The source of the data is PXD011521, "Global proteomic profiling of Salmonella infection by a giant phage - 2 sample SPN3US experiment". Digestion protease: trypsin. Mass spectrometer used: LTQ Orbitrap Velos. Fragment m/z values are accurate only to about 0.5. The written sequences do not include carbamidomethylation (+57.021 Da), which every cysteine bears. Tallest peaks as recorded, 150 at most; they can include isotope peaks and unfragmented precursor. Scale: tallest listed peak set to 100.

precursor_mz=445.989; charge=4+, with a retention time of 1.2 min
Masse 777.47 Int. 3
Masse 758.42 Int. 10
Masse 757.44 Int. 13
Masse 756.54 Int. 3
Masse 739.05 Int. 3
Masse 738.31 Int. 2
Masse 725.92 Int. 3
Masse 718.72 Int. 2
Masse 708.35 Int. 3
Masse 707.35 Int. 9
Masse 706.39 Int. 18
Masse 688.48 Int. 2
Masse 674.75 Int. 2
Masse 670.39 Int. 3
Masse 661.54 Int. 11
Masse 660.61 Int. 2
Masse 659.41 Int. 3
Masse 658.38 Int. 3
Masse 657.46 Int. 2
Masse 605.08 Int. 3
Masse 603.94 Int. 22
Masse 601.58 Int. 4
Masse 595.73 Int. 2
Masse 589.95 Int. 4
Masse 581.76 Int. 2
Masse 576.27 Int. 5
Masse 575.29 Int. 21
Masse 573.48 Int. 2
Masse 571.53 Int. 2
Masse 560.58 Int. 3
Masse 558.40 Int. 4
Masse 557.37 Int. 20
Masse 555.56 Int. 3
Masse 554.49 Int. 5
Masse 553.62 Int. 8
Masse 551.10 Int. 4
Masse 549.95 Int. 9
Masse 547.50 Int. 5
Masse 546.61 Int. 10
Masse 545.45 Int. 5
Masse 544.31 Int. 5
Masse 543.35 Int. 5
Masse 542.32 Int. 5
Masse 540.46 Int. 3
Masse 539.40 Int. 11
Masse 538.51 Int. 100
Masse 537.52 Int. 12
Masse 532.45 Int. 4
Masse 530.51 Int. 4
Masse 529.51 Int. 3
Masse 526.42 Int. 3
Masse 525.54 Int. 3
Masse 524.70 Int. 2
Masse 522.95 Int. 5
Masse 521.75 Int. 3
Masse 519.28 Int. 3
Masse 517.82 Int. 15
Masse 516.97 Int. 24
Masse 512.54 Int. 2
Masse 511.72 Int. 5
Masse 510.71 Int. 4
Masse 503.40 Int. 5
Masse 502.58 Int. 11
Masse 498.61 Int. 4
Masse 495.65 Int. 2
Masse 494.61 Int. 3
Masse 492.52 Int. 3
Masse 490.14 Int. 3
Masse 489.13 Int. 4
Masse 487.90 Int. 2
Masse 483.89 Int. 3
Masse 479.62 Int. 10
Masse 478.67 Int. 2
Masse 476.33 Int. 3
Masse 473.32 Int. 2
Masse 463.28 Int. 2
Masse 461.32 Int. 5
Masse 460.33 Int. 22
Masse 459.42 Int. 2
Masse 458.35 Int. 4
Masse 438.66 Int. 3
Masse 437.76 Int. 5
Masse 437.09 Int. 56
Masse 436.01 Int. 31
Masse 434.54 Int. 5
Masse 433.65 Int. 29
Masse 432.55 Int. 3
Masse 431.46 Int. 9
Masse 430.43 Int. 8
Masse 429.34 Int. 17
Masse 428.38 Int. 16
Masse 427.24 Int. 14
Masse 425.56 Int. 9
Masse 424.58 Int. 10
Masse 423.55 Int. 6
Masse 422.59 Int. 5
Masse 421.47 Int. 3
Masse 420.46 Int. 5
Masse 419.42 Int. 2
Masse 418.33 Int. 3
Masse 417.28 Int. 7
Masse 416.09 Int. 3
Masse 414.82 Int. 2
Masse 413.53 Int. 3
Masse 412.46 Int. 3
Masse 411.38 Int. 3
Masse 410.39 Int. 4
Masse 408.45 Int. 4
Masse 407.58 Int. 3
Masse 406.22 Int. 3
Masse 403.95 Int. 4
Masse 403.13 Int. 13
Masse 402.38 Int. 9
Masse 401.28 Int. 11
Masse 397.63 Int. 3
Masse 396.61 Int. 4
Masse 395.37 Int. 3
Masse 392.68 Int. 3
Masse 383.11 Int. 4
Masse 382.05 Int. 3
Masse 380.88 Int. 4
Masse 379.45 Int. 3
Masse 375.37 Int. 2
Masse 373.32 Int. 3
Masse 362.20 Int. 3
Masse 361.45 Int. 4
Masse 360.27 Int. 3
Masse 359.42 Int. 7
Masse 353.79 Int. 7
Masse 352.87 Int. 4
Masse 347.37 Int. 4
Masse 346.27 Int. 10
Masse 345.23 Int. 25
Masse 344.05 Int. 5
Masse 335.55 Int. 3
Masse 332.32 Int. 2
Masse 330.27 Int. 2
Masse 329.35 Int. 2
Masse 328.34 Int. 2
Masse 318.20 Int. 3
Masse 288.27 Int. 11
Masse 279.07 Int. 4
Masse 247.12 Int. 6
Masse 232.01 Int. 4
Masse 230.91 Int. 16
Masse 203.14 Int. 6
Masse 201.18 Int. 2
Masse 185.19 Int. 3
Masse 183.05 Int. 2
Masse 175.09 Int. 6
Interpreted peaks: y4++ at 230.91 | y2 at 288.27 | y3 at 345.23 | y4 at 460.33 | y4 iso1 at 461.32 | b10++ at 538.51 | b5 at 544.31 | y5 at 575.29 | y5 iso1 at 576.27 | b11++ at 603.94 | b6 at 657.46 | b12++ at 661.54 | y6 at 706.39 | y6 iso1 at 707.35
Match: MVVTLIHPIAMDDGLR (0.99)
Modified residues: none | Elemental formula: C78H133N21O22S2 | Theoretical neutral mass: 1779.9375 Da | Explained intensity: 26% | Backbone bonds with an ion: 7 of 15 | Measured neutral mass: 1779.927 Da | Order not fixed by the main ion series: M1-L5, H7-A10, L15-R16